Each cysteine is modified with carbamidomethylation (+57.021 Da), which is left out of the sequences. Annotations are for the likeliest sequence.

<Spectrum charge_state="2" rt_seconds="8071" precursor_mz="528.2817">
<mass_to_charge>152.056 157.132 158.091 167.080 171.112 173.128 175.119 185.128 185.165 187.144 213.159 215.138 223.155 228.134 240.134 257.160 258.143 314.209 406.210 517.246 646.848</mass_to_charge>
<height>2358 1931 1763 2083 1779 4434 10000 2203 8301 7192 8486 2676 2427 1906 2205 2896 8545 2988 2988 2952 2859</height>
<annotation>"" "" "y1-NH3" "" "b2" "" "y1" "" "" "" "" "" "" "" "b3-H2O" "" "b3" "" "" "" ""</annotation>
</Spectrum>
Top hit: GLSDTLFFR
Estimated confidence: likely, 80%
Observed mass: 1054.549 Da

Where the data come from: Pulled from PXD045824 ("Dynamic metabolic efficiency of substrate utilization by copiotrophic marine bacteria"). The study's record names Alteromonas macleodii and Ruegeria pomeroyi DSS-3. The proteins had been digested by trypsin. The instrument used was Orbitrap Fusion.